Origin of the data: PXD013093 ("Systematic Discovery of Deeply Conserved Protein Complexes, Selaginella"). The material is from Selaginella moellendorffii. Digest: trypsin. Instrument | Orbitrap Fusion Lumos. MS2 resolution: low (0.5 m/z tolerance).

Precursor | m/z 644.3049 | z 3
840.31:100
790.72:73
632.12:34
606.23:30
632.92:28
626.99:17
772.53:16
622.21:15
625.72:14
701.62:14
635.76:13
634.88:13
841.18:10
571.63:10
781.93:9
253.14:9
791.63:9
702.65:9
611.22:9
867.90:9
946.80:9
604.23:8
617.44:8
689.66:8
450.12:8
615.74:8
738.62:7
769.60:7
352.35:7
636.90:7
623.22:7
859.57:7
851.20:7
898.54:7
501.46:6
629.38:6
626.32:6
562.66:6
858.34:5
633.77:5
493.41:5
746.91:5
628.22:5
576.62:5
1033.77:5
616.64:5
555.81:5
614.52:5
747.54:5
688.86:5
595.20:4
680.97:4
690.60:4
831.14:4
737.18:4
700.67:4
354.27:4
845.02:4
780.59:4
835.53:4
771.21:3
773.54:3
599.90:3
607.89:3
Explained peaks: 253.14 = b2, 352.35 = b3, 493.41 = b9^2+, 501.46 = y4, 571.63 = b11-H2O^2+, 606.23 = y17^3+, 614.52 = y5, 689.66 = y13^2+, 701.62 = y6, 769.60 = b7, 772.53 = y7, 773.54 = y7 13C, 780.59 = b15^2+, 790.72 = y15^2+, 840.31 = y16^2+, 859.57 = y8, 898.54 = b8, 946.80 = y9, 1033.77 = y10
Top hit: DHVSDSQESSSASLEKPK, probability 99%
Modified residues: none
Theoretical neutral mass: 1929.8916 Da
Observed mass: 1929.893 Da